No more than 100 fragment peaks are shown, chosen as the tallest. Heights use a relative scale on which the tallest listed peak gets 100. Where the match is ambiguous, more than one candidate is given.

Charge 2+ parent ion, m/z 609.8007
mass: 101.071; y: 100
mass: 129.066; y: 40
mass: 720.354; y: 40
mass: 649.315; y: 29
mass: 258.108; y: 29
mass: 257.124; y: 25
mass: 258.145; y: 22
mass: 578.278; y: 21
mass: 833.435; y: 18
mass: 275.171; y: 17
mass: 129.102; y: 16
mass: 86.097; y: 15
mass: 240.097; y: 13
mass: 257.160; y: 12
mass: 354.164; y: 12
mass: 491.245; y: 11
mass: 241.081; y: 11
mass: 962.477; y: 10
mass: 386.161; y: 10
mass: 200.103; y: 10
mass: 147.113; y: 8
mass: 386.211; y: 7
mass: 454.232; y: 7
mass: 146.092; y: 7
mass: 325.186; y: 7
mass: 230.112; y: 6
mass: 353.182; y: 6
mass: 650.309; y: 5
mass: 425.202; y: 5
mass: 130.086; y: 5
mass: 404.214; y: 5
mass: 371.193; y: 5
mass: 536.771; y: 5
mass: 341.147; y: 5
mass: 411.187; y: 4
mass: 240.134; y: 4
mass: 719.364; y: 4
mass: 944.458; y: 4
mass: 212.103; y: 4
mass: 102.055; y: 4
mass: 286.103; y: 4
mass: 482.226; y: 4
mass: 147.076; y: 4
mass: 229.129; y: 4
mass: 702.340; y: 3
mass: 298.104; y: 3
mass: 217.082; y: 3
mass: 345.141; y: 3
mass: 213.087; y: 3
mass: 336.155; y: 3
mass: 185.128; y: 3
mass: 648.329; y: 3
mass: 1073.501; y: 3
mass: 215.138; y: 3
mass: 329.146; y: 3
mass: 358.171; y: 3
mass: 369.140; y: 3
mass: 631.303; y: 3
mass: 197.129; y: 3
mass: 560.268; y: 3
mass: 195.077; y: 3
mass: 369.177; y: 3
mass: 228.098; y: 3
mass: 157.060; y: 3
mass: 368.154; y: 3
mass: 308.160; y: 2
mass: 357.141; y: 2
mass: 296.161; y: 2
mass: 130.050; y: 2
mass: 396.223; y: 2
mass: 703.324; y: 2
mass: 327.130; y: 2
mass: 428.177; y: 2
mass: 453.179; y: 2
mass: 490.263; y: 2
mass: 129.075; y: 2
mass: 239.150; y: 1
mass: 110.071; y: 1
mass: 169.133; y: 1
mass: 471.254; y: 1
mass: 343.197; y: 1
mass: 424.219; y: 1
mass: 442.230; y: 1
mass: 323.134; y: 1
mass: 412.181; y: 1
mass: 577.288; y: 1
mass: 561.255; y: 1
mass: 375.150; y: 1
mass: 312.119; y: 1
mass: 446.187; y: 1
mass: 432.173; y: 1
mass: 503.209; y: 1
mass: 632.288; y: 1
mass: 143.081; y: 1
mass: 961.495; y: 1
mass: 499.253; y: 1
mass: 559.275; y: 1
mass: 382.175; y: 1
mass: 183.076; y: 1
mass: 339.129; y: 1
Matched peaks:
- y1+, 147.113
- y5+, 720.354
- y6+, 833.435
- y7+, 961.495
- b2+, 258.108
- b3+, 386.161
- b4+, 499.253
- y1-H2O+, 129.102
- y1-NH3+, 130.086
- y5-H2O+, 702.340
- y5-NH3+, 703.324
- y7-NH3+, 944.458
- y8-NH3++, 536.771
- b2-H2O+, 240.097
- b2-NH3+, 241.081
- b3-H2O+, 368.154
- b3-NH3+, 369.140
- b4-NH3+, 482.226
- a1+, 102.055
- a2+, 230.112
- a3+, 358.171
- int LQE-H2O, 353.182
- int LQE, 371.193
- immonium L/I, 86.097
- immonium Q, 101.071
Sequence: EQQLQERC(+57.02)K
P(correct): 98%
Other possibilities: none
Formula: C48H83N17O18S | Monoisotopic mass: 1217.5823 Da | Precursor error: +3.8 ppm | Explained intensity: 45% | Cleavages seen: 4 of 8 | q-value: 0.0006 | Protein: Early endosome antigen 1 (EEA1, Q15075) | Order taken from the database: E1-Q2, Q5-C8

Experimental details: Taxonomy: Homo sapiens. Protease used: trypsin. Spectra from Q Exactive, fragmentation method HCD.